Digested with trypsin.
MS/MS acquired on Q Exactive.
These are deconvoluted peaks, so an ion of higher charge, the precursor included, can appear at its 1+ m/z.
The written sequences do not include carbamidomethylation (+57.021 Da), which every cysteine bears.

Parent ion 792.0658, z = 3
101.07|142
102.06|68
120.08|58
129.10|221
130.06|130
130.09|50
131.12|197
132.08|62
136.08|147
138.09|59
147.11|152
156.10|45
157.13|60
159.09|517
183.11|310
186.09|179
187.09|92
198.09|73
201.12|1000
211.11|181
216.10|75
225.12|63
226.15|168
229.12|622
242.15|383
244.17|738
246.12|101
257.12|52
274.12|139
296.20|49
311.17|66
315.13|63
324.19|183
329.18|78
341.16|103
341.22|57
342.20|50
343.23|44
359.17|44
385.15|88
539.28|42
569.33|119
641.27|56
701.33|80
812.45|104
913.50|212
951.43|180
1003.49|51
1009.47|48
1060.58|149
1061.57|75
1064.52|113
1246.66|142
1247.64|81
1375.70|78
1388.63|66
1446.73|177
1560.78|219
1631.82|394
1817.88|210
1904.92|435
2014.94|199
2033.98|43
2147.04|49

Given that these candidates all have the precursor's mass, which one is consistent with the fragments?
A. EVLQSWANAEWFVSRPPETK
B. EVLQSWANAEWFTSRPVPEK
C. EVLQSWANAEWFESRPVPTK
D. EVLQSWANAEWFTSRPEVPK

D. Number of matched b and y ions: 12 for A, 14 for B, 12 for C and 16 for D.

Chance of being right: 99%
Peak labels: 101.07 [Q immonium] | 102.06 [a_1+] | 120.08 [F immonium] | 129.10 [y_1-H2O+] | 130.09 [y_1-NH3+] | 147.11 [y_1+] | 159.09 [W immonium] | 186.09 [internal-AN] | 198.09 [internal-QS-H2O] | 201.12 [a_2+] | 211.11 [b_2-H2O+] | 216.10 [internal-QS] | 226.15 [y_2-H2O+] | 229.12 [b_2+] | 242.15 [internal-LQ] | 244.17 [y_2+] | 246.12 [internal-SW-CO] | 257.12 [internal-ANA] | 274.12 [internal-SW] | 311.17 [internal-LQS-H2O] | 315.13 [internal-NAE] | 324.19 [b_3-H2O+] | 329.18 [internal-LQS] | 341.22 [internal-VLQ] | 342.20 [b_3+] | 343.23 [y_3+] | 539.28 [b_5-H2O+] | 569.33 [y_5+] | 812.45 [y_7+] | 913.50 [y_8+] | 1060.58 [y_9+] | 1064.52 [y_18-H2O++] | 1246.66 [y_10+] | 1375.70 [y_11+] | 1446.73 [y_12+] | 1560.78 [y_13+] | 1631.82 [y_14+] | 1817.88 [y_15+] | 1904.92 [y_16+] | 2014.94 [b_17-NH3+]